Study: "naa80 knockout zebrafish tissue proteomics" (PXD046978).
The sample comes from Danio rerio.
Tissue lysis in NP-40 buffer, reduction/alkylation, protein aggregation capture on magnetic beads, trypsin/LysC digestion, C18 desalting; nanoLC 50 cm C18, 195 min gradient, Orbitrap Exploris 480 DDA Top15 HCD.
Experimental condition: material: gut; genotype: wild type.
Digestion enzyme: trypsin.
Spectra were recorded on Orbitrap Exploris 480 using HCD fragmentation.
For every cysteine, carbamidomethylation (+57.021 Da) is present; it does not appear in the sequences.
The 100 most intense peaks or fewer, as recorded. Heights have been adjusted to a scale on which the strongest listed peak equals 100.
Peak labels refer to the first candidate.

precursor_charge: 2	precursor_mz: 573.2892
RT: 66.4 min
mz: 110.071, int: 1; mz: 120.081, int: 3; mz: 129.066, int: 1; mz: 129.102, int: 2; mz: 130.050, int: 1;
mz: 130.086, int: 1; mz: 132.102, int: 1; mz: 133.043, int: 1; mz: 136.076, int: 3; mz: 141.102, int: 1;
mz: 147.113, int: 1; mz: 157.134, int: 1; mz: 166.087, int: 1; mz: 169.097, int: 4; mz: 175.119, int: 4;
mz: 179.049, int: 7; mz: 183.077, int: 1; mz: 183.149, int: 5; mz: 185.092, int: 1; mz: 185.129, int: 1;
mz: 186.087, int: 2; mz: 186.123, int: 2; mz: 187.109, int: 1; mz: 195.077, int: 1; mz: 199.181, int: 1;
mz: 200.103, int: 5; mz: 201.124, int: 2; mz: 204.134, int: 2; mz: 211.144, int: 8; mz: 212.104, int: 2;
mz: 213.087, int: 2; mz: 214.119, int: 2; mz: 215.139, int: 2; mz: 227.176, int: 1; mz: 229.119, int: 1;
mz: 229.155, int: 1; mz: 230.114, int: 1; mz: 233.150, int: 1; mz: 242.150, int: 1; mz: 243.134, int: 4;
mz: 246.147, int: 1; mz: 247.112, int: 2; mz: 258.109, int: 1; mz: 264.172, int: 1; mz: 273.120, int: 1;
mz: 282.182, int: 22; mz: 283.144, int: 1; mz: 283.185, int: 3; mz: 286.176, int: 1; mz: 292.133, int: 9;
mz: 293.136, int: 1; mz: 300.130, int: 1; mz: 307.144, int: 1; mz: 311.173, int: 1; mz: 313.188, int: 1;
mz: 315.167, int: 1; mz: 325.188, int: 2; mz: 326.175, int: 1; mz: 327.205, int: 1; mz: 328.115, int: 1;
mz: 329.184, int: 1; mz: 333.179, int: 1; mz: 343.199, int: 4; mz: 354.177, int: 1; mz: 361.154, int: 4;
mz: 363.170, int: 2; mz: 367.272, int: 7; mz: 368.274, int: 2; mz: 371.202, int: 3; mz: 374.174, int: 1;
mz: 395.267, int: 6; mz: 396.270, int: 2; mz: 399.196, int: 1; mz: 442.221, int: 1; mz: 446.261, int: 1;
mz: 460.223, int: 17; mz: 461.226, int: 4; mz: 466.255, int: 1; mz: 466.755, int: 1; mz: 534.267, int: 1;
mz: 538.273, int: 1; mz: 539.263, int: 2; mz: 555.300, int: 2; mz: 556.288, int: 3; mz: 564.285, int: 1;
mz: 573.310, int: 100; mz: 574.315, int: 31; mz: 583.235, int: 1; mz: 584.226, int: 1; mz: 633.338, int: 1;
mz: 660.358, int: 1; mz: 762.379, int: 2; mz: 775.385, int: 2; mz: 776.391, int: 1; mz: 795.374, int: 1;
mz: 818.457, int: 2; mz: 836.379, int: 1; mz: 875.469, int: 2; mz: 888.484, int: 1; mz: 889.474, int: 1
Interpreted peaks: 129.102 = y1-H2O | 130.086 = y1-NH3 | 147.113 = y1 | 186.123 = y2-H2O | 187.109 = y2-NH3 | 204.134 = y2 | 230.114 = a2 | 258.109 = b2 | 315.167 = y3-H2O | 333.179 = y3 | 343.199 = a3 | 446.261 = y4 | 564.285 = p-H2O^2+ | 583.235 = b5-H2O | 584.226 = b5-NH3 | 660.358 = y6 | 775.385 = y7 | 776.391 = y7 M+1
Possible identities:
  QEIDDVLEGK, 0.90
Modifications: none
Chemical formula: C48H80N12O20
Calculated monoisotopic mass: 1144.5612 Da
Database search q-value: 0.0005
Cleavage: one end was not made by the enzyme